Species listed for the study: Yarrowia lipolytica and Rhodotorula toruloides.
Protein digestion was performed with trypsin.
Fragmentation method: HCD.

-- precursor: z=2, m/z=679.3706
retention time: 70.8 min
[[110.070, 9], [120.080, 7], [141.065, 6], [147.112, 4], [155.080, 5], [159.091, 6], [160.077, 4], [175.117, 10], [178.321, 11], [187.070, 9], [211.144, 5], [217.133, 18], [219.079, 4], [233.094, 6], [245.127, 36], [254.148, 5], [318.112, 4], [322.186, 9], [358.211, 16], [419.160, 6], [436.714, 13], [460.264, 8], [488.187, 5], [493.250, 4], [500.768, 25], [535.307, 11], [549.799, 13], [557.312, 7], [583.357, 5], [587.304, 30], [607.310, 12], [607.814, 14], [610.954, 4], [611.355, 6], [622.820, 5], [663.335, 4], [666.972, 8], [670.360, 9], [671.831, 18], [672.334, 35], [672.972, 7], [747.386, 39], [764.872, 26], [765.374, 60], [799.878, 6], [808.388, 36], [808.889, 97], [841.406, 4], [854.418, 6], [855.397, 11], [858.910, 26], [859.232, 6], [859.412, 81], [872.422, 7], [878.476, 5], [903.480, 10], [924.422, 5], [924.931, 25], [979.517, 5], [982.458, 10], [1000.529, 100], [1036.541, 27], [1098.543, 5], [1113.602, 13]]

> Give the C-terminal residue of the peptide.
Lysine, i.e. K.

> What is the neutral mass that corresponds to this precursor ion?
The neutral mass is 1356.727 Da, from (m/z − 1.00728) × 2.

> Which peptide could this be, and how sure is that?
FPLPGVPDSSTIK (prob. 0.99)

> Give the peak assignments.
147.112 y1, 535.307 y5, 747.386 y7, 903.480 y9, 1000.529 y10, 500.768 y10 2+, 1113.602 y11, 557.312 y11 2+, 245.127 b2, 358.211 b3, 611.355 b6, 1098.543 b11, 217.133 a2, 583.357 a6, 670.360 precursor-H2O 2+, 254.148 int(PGV), 120.080 immonium F
Probable co-eluting peptide: ADMTSWEDIIPAEDRER (3+, m/z 678.65): 175.117 y1, 187.070 b2, 318.112 b3, 419.160 b4, 460.264 y3, 872.422 y7